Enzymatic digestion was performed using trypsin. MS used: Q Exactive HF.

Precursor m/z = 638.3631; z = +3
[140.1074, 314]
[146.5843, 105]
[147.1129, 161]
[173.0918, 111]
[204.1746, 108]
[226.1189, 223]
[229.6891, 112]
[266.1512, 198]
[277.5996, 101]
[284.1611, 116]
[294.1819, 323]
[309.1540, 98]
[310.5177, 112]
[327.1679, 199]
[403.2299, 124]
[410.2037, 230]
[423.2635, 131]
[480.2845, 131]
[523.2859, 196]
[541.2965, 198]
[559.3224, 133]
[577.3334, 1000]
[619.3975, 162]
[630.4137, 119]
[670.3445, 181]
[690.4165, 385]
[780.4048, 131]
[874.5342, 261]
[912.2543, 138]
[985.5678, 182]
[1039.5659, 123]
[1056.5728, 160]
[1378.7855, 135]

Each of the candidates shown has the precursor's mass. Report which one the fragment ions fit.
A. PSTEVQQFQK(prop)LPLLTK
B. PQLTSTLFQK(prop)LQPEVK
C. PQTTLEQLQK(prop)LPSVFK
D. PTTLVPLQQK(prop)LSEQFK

Final answer: C, PQTTLEQLQK(prop)LPSVFK.

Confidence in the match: fairly confident
Peaks accounted for: 147.1129 -> y1, 294.1819 -> y2, 480.2845 -> y4, 577.3334 -> y5, 690.4165 -> y6, 874.5342 -> y7, 226.1189 -> b2, 327.1679 -> b3, 541.2965 -> b5, 670.3445 -> b6, 559.3224 -> y5-H2O, 985.5678 -> y8-NH3, 309.1540 -> b3-H2O, 410.2037 -> b4-H2O, 523.2859 -> b5-H2O, 266.1512 -> int PSV-H2O, 284.1611 -> int PSV